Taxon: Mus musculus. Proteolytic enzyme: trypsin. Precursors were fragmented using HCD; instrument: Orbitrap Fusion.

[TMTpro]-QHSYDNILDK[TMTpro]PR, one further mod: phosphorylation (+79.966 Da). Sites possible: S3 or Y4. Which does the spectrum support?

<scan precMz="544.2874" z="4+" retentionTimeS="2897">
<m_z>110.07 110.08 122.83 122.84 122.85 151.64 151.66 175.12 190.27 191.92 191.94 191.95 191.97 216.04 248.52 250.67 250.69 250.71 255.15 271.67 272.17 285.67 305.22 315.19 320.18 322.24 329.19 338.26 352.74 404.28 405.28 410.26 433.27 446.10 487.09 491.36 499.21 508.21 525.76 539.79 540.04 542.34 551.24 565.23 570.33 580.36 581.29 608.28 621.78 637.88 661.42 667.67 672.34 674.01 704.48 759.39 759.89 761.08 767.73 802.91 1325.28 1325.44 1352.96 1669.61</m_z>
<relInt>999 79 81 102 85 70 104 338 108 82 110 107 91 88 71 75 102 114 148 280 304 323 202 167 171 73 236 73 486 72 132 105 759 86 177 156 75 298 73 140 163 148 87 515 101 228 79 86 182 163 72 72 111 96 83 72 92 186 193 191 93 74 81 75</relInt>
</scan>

Y4 is the modified position, so the peptide reads [TMTpro]-QHSY[Phospho]DNILDK[TMTpro]PR. Checked against b3++ at 329.19 and y9++ at 759.39: Y4 fits, no fit for S3.

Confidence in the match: 98%
Peak annotations: imm H at 110.07, y1 at 175.12, imm Y(ph) at 216.04, y2-NH3 at 255.15, y2 at 272.17, b2++ at 285.67, cleaved tag at 305.22, b3-H2O++ at 320.18, b3++ at 329.19, y3++ at 352.74, a1 at 405.28, y4++ at 410.26, b1 at 433.27, int(SY[Phospho]D) at 446.10, b5-H2O++ at 499.21, b5++ at 508.21, parent-H2O++++ at 539.79, parent-NH3++++ at 540.04, a2 at 542.34, b6++ at 565.23, b2 at 570.33, y7++ at 580.36, y11+++ at 581.29, b7++ at 621.78, y8++ at 637.88, int(LDK[TMTpro]) at 661.42, y3 at 704.48, y9++ at 759.39, y9++ isotope at 759.89, y10++ at 802.91